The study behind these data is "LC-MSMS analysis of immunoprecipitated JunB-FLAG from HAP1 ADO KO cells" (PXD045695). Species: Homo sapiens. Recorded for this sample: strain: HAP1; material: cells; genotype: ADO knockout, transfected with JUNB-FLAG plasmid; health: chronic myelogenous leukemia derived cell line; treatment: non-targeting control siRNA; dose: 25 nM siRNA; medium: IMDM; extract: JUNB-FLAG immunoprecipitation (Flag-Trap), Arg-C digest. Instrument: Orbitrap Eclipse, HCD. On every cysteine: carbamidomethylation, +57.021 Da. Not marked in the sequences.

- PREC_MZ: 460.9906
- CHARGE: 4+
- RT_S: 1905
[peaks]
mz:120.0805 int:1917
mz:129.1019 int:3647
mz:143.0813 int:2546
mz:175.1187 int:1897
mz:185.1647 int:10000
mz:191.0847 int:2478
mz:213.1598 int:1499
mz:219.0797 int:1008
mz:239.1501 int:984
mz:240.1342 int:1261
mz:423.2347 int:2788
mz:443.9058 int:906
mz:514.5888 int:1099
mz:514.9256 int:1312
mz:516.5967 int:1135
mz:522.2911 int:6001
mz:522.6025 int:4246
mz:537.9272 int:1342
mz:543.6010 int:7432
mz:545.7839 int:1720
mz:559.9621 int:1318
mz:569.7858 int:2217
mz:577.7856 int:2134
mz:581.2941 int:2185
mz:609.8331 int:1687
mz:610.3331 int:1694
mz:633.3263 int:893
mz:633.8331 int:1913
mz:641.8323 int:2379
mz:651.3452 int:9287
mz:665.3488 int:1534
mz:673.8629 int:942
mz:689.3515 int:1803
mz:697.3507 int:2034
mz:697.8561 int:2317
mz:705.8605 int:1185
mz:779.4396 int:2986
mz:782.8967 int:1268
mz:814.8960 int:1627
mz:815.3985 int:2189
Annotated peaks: 175.1187 (y1) | 423.2347 (y3) | 651.3452 (y5) | 779.4396 (y6) | 577.7856 (y10++) | 641.8323 (y11++) | 705.8605 (y12++) | 514.5888 (y13+++) | 814.8960 (y14++) | 543.6010 (y14+++) | 581.2941 (y15+++) | 213.1598 (b2) | 522.6025 (b14+++) | 545.7839 (y10-CH4SO++) | 609.8331 (y11-CH4SO++) | 673.8629 (y12-CH4SO++) | 697.3507 (y12-NH3++) | 782.8967 (y14-CH4SO++) | 185.1647 (a2) | 191.0847 (int(SM-CO)) | 219.0797 (int(SM)) | 120.0805 (imm(F)) | 514.9256 (y13+++ isotope) | 610.3331 (y11-CH4SO++ isotope) | 697.8561 (y12-NH3++ isotope) | 815.3985 (y14++ isotope)
Top hit: VISMQKGGNM(ox)KEVFTR
Est. probability: 0.50
Other possibilities: VISM(ox)QKGGNMKEVFTR (0.45)
These differ only in where the modification sits.
Species: Homo sapiens
Neutral mass: 1839.933 Da